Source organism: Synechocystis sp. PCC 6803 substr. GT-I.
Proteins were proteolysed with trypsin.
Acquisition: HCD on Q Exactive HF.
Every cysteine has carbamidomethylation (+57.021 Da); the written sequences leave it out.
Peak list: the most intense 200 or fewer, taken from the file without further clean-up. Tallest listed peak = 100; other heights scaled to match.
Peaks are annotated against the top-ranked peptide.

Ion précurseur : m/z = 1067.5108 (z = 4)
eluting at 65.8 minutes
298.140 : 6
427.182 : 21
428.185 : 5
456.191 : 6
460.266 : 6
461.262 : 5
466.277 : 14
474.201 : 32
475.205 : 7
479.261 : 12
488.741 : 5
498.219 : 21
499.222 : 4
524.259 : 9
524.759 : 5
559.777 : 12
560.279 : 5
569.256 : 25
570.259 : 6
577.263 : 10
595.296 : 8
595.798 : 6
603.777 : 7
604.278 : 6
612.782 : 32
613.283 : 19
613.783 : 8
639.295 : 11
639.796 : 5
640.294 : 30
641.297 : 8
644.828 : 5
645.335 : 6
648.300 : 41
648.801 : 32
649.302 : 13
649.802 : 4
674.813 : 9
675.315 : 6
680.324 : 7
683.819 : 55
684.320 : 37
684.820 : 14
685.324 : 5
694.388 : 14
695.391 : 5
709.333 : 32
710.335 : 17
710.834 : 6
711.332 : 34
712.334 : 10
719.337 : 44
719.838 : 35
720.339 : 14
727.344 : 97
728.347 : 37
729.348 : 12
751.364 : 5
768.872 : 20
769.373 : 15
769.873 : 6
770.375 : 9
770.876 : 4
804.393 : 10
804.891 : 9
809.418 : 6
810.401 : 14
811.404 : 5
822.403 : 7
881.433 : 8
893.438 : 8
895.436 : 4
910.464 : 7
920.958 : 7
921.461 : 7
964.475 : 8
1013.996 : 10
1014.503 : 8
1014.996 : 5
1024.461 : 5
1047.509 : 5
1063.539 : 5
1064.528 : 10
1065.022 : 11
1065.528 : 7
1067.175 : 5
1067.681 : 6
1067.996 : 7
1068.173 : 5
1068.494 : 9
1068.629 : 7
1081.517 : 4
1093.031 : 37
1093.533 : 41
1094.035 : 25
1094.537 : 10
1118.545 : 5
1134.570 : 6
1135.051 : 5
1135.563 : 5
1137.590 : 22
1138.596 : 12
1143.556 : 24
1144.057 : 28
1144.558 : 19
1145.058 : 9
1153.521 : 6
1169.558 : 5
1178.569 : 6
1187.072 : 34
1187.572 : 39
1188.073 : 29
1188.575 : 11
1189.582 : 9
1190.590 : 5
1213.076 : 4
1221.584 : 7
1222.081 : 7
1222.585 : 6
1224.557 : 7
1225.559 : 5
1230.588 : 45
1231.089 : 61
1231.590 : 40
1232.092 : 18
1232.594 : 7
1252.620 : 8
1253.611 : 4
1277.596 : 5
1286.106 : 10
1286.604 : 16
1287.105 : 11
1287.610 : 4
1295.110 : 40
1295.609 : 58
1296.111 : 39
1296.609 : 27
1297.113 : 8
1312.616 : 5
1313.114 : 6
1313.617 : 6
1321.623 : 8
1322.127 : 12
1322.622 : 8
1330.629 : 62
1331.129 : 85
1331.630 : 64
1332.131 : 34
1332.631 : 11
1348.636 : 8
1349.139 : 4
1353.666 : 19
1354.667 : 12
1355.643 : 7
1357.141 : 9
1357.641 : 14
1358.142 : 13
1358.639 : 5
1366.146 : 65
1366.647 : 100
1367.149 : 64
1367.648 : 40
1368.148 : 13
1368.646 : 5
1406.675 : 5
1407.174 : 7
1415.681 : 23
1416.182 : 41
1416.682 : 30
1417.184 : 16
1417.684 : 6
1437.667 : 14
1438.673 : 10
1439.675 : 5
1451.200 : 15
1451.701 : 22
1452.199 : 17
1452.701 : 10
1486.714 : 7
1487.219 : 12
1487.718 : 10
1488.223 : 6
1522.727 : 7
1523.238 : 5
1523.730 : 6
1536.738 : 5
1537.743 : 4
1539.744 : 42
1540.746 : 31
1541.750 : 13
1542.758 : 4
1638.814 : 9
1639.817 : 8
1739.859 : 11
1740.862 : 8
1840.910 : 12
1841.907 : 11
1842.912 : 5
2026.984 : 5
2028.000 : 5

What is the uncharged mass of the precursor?
(m/z − 1.00728) × 4 = 4266.014 Da.

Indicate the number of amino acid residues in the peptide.
40 amino acid residues.

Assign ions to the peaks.
298.140 → int. PAE
427.182 → int. PAEE
428.185 → int. PAEE isotope
456.191 → b4-H2O
466.277 → y3
474.201 → b4
475.205 → b4 isotope
479.261 → int. PQPGV
498.219 → int. PAEEA
499.222 → int. PAEEA isotope
569.256 → int. PAEEAA
570.259 → int. PAEEAA isotope
694.388 → y5
695.391 → y5 isotope
709.333 → b7-H2O
710.335 → b7-H2O isotope
727.344 → b7
728.347 → b7 isotope
729.348 → b7 2nd isotope
809.418 → y6
893.438 → y7-NH3
895.436 → b9
910.464 → y7
920.958 → y15++
921.461 → y15++ isotope
1013.996 → y16++
1014.503 → y16++ isotope
1014.996 → y16++ 2nd isotope
1064.528 → y17++
1065.022 → y17++ isotope
1065.528 → y17++ 2nd isotope
1093.031 → y18++
1093.533 → y18++ isotope
1094.035 → y18++ 2nd isotope
1094.537 → y18++ 3rd isotope
1135.051 → y19-NH3++
1137.590 → y9
1138.596 → y9 isotope
1143.556 → y19++
1144.057 → y19++ isotope
1144.558 → y19++ 2nd isotope
1145.058 → y19++ 3rd isotope
1153.521 → b11
1178.569 → y20-NH3++
1187.072 → y20++
1187.572 → y20++ isotope
1188.073 → y20++ 2nd isotope
1188.575 → y20++ 3rd isotope
1221.584 → y21-H2O++
1222.081 → y21-H2O++ isotope
1222.585 → y21-H2O++ 2nd isotope
1224.557 → b12
1225.559 → b12 isotope
1230.588 → y21++
1231.089 → y21++ isotope
1231.590 → b13-CH4SO
1232.594 → b13-CH4SO isotope
1252.620 → y10
1286.106 → y22-H2O++
1286.604 → y22-H2O++ isotope
1287.105 → y22-H2O++ 2nd isotope
1287.610 → y22-H2O++ 3rd isotope
1295.110 → y22++
1295.609 → y22++ isotope
1296.111 → y22++ 2nd isotope
1296.609 → y22++ 3rd isotope
1321.623 → y23-H2O++
1322.127 → y23-H2O++ isotope
1322.622 → y23-H2O++ 2nd isotope
1330.629 → y23++
1331.129 → y23++ isotope
1331.630 → y23++ 2nd isotope
1332.131 → y23++ 3rd isotope
1353.666 → y11
1354.667 → y11 isotope
1357.141 → y24-H2O++
1357.641 → y24-H2O++ isotope
1358.142 → y24-H2O++ 2nd isotope
1358.639 → y24-H2O++ 3rd isotope
1366.146 → y24++
1366.647 → y24++ isotope
1367.149 → y24++ 2nd isotope
1367.648 → y24++ 3rd isotope
1406.675 → y25-H2O++
1407.174 → y25-H2O++ isotope
1415.681 → y25++
1416.182 → y25++ isotope
1416.682 → y25++ 2nd isotope
1417.184 → y25++ 3rd isotope
1437.667 → b15
1438.673 → b15 isotope
1439.675 → b15 2nd isotope
1451.200 → y26++
1451.701 → y26++ isotope
1452.199 → y26++ 2nd isotope
1452.701 → y26++ 3rd isotope
1486.714 → y27++
1487.219 → y27++ isotope
1487.718 → y27++ 2nd isotope
1488.223 → y27++ 3rd isotope
1522.727 → y12-NH3
1523.730 → y12-NH3 isotope
1536.738 → b16
1537.743 → b16 isotope
1539.744 → y12
1540.746 → y12 isotope
1541.750 → y12 2nd isotope
1542.758 → y12 3rd isotope
1638.814 → y13
1639.817 → y13 isotope
1739.859 → y14
1740.862 → y14 isotope
1840.910 → y15
1841.907 → y15 isotope
1842.912 → y15 2nd isotope
2026.984 → y16
2028.000 → y16 isotope

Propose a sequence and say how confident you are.
M(+15.99)TPQPGVPAEEAAAAVAAESSTGTWTTVWTDNLTDLDRYK
Reliability: 0.99
Next best: nothing close

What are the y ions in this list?
y3, y5, y6, y7, y9, y10, y11, y12, y13, y14, y15, y16, y17, y18, y19, y20, y21, y22, y23, y24, y25, y26 and y27.

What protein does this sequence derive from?
Ribulose bisphosphate carboxylase large chain (cbbL, P54205), residues 37 to 76.